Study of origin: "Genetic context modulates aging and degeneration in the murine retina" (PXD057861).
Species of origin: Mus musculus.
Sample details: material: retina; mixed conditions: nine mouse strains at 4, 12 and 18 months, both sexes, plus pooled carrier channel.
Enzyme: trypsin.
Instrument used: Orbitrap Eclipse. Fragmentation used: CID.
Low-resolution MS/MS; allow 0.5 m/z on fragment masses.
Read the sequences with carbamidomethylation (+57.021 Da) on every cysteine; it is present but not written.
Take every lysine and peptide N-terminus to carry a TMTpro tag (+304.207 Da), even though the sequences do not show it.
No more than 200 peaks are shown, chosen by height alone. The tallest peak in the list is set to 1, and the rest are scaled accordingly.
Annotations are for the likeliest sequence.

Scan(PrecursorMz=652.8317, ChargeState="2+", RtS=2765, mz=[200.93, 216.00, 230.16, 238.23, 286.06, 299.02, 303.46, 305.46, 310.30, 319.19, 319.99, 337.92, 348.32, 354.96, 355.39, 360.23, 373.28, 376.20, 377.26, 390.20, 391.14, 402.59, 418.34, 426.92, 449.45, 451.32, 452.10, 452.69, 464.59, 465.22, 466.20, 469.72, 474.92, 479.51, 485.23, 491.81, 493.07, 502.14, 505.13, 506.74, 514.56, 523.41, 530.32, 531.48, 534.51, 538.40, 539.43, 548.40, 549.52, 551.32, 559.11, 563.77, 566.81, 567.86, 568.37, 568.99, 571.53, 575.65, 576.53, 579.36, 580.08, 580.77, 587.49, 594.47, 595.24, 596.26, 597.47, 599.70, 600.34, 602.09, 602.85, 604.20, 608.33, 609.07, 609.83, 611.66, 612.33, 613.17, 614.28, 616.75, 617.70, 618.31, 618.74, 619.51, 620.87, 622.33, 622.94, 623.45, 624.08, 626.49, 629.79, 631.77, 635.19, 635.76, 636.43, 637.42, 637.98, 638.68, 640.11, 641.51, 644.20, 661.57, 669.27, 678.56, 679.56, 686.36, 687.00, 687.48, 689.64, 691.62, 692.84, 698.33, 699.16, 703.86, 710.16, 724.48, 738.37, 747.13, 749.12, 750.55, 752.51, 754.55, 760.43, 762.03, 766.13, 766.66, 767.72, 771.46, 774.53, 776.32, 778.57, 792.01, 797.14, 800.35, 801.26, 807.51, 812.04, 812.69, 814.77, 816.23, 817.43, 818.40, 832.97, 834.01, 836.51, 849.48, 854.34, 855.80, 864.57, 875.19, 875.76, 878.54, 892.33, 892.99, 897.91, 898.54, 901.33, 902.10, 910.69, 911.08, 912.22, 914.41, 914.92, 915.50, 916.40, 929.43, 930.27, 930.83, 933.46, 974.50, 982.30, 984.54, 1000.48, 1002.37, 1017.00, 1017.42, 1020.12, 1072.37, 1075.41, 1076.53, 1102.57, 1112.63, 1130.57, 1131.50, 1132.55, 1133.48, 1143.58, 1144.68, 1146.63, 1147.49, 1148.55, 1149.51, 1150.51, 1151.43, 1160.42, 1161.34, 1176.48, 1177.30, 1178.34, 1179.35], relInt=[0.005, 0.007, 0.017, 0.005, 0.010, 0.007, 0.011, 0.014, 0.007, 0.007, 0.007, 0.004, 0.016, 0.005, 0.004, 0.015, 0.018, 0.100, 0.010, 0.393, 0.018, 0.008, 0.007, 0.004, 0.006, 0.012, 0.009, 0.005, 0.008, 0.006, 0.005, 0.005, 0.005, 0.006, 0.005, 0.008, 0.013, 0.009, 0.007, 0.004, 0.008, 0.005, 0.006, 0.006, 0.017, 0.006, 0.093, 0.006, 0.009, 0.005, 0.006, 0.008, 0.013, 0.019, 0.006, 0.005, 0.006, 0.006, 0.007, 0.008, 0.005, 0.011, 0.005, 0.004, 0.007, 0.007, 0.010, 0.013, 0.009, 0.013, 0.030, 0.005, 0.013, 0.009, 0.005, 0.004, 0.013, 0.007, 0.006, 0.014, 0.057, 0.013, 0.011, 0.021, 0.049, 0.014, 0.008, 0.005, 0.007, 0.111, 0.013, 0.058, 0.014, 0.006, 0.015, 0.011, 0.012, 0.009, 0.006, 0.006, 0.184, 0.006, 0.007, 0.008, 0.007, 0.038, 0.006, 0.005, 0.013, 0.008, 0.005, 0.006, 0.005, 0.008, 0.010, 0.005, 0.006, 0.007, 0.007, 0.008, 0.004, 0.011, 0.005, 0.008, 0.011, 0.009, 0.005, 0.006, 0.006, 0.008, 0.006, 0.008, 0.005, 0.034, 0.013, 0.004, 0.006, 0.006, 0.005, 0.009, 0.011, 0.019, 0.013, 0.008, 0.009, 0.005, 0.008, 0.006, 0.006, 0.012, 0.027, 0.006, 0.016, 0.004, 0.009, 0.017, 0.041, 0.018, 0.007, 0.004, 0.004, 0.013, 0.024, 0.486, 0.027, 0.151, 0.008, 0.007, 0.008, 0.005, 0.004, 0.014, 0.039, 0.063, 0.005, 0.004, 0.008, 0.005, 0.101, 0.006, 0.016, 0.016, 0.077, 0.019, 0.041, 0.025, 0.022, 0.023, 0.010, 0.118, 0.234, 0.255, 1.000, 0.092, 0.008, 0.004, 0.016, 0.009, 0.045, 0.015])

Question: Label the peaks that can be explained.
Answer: 390.20 -> y3 +SQR | 929.43 -> y7 | 376.20 -> b1 +A | 539.43 -> b2 +Y | 686.36 -> b3 +F | 800.35 -> b4 +N | 915.50 -> b5 +D | 1002.37 -> b6 +S | 1130.57 -> b7 +Q | 377.26 -> b1 isotope | 391.14 -> y3 isotope | 801.26 -> b4 isotope | 916.40 -> b5 isotope | 930.27 -> y7 isotope | 1131.50 -> b7 isotope

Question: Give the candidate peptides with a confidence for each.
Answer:
- AYFNDSQR - 0.99

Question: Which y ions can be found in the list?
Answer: y3 and y7.

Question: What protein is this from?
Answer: Heat shock 70 kDa protein 1-like (Hspa1l, P16627), residues 150 to 157 (not unique: other genes encoding it, 10).

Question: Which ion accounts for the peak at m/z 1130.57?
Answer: m/z 1130.57 corresponds to b7, i.e. the first 7 residues (AYFNDSQ), charge 1+.

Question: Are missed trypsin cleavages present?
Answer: The peptide contains none.